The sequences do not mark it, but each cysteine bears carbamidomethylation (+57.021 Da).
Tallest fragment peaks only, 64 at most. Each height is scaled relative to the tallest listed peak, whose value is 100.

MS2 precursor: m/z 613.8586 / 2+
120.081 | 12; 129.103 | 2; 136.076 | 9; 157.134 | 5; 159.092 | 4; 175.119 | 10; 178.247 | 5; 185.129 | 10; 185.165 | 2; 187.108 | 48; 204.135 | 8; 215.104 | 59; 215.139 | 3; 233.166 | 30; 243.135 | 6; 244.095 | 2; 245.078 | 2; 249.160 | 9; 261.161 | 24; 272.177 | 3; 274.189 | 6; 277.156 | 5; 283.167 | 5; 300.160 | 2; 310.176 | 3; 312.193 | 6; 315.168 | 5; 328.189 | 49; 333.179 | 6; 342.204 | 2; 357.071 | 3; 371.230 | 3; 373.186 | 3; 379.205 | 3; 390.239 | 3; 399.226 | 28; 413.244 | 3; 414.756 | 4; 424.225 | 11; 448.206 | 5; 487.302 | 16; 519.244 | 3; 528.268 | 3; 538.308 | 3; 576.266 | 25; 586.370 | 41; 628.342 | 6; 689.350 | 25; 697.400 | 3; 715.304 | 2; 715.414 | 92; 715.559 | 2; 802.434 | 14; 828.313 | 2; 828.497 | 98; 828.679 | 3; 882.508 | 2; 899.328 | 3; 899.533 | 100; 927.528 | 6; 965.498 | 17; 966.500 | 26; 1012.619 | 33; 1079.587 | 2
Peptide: DVLAIEVNVVR [very high]
Mods: none
Molecular formula: C54H95N15O17
Cleavages seen: 8 of 10
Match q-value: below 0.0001
Source protein: Peptidase_M16 domain-containing protein (ucr-2.1, G5EDD1)
Location: 118-128
Observed mass: 1225.703 Da
Order not shown by the fragments: D1-V2, N8-V9
Fragment annotation: 157.13 = internal LA-CO, 175.12 = y1, 185.13 = internal LA, 187.11 = a2, 215.10 = b2, 215.14 = internal IE-CO, 243.14 = internal IE, 274.19 = y2, 310.18 = b3-H2O, 328.19 = b3, 342.20 = internal IEV, 371.23 = a4, 399.23 = b4, 413.24 = internal AIEV, 414.76 = y7^2, 487.30 = y4, 586.37 = y5, 697.40 = y6-H2O, 715.41 = y6, 828.50 = y7, 882.51 = y8-NH3, 899.53 = y8, 1012.62 = y9
Looks chimeric with: FLYLLGADEGK [z=2] - 204.14 = y2, 261.16 = b2, 333.18 = y3, 424.23 = b3, 448.21 = y4, 519.24 = y5, 576.27 = y6, 689.35 = y7, 802.43 = y8, 965.50 = y9

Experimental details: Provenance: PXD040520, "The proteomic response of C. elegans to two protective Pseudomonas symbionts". The sample comes from Caenorhabditis elegans. Peptides were generated by digestion with trypsin. Recorded with HCD fragmentation (instrument: Orbitrap Fusion Lumos).